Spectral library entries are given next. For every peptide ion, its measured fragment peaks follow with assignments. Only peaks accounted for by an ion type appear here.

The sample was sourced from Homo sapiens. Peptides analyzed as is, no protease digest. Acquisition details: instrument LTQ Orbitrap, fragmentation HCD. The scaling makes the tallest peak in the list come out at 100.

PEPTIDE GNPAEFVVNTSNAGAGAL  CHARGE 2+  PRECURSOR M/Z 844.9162
120.080	23	immonium F
129.065	23	AG internal
132.101	44	y1
141.102	16	PA-CO internal
169.096	40	PA internal
172.071	16	b2
186.086	21	NA internal
200.102	11	AGA internal
203.138	29	y2
212.102	11	NP internal
216.097	15	NT internal
257.123	32	AGAG internal
260.159	19	y3
269.123	27	b3
298.138	100	PAE internal
312.165	14	a4
323.133	30	b4-NH3
340.160	33	b4
388.217	18	y5
445.206	56	PAEF internal
452.176	50	b5-NH3
459.255	12	y6
469.202	44	b5
544.274	51	PAEFV internal
573.298	10	y7
598.256	11	b6-H2O
599.241	54	b6-NH3
616.269	74	b6
643.343	22	PAEFVV internal
687.344	14	a7
697.324	10	b7-H2O
698.311	52	b7-NH3
715.338	76	b7
797.380	19	b8-NH3
814.406	32	b8
875.414	12	y10
How sure: 0.99

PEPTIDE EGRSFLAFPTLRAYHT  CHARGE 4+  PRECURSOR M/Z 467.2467
110.071	22	immonium H
120.080	93	immonium F
136.075	6	immonium Y
257.123	9	y2
412.192	15	b4-H2O
430.203	6	b4
470.751	41	y8-H2O^2+
479.757	100	y8^2+
549.276	13	a5
553.291	17	y9^2+
559.260	54	b5-H2O
577.270	29	b5
588.809	11	y10^2+
662.358	8	a6
672.344	19	b6-H2O
690.354	16	b6
702.391	19	PTLRAY internal
715.386	8	b13-NH3^2+
733.396	9	a7
743.380	25	b7-H2O
760.408	7	y6
761.392	33	b7
861.454	15	y7
958.506	35	y8
How sure: 0.99

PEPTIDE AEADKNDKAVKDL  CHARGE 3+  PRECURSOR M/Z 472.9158
132.102	9	y1
173.091	100	a2
201.086	55	b2
228.170	8	VK internal
244.128	11	a3
247.128	13	y2
358.171	5	DKN internal
375.222	29	y3
406.222	6	y11^3+
414.234	8	DKAV internal
429.208	9	ADKN internal
443.231	16	y8-NH3^2+
507.287	4	y9-NH3^2+
515.797	19	y9^2+
545.328	14	y5
573.310	15	y10^2+
599.825	9	y11-H2O^2+
600.320	10	y11-NH3^2+
608.829	62	y11^2+
634.316	4	b12-H2O^2+
664.345	10	y12-H2O^2+
673.347	17	y12^2+
673.422	7	y6
744.314	4	b7
788.448	5	y7
902.491	12	y8
1042.514	5	b10
How sure: 0.99